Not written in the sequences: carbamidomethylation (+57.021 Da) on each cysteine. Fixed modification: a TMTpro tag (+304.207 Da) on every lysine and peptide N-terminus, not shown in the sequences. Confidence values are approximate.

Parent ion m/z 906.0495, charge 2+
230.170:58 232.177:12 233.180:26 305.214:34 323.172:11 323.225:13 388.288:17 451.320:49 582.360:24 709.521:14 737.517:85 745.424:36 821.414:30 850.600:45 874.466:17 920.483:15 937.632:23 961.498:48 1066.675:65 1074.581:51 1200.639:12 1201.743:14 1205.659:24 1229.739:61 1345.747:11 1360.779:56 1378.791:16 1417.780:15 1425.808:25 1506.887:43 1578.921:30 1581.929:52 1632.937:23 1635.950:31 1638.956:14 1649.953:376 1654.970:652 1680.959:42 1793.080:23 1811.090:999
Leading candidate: KLSEYMK (confident)
Monoisotopic mass: 1810.0844 Da | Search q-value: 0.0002 | Protein match: Protein RUFY3 (Rufy3, Q5FVJ0) | Position in protein: 175-181 | Organism: Rattus norvegicus | Precursor neutral mass: 1810.084 Da
Fragment assignments: [(1811.090, "parent"), (737.517, "b1"), (1066.675, "b4"), (1229.739, "b5"), (1360.779, "b6"), (1074.581, "y6"), (451.320, "y1"), (961.498, "y5"), (850.600, "b2"), (745.424, "y3"), (305.214, "cleaved tag"), (582.360, "y2"), (937.632, "b3"), (874.466, "y4"), (1201.743, "a5"), (709.521, "a1")]

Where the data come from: Sampled organism(s): Rattus norvegicus. Proteolysis was carried out with trypsin. Measured on Q Exactive HF.